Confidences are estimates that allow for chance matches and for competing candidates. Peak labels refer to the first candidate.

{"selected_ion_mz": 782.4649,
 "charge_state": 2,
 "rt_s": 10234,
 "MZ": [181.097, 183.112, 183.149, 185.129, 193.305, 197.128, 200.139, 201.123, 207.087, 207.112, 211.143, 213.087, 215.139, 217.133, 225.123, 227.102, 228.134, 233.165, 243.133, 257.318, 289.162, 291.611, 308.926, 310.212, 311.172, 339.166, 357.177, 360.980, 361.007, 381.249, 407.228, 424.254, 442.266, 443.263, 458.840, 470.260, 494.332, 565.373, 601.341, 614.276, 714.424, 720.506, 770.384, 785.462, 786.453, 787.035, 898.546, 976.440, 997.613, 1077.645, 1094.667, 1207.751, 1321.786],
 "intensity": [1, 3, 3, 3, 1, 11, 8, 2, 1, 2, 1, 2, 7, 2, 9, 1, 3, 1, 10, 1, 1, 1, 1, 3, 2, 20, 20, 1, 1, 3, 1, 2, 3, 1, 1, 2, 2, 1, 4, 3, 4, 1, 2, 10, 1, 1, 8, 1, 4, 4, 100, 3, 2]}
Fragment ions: y2 +NR at 289.16, y5 +AQL at 601.34, y6 +L at 714.42, y7 +A at 785.46, y8 +I at 898.55, y9 +V at 997.61, y10 +P at 1094.67, y11 +I at 1207.75, y12 +N at 1321.79, b2 +EL at 243.13, b3 +N at 357.18, b4 +I at 470.26, y10-NH3 at 1077.65, b2-H2O at 225.12, b3-H2O at 339.17, a2 at 215.14, a4 at 442.27, internal-IP-CO at 183.15, internal-IA at 185.13, internal-PV at 197.13, internal-LN-CO at 200.14, internal-IP at 211.14, internal-LN at 228.13, internal-IPV at 310.21, internal-PVIA at 381.25, internal-NIPV at 424.25, internal-PVIAL at 494.33, internal-PVIALA at 565.37
First choice: ELNIPVIALAQLNR
Assignment confidence: almost certain
Alternatives: none
Precursor error: +0.5 ppm | Matched intensity: 87% | Bonds covered: 9 of 13 | Source protein: Replicative DNA helicase (dnaB, Q8KFW5) | Location: 368-381 | Organism: Chlorobaculum tepidum | Precursor neutral mass: 1562.915 Da | Order not fixed by the main ion series: E1-L2, A10-L12, N13-R14

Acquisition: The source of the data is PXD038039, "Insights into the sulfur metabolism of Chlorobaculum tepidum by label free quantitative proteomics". Origin (species): Chlorobaculum tepidum TLS. Protease used: trypsin. Fragmentation mode: HCD.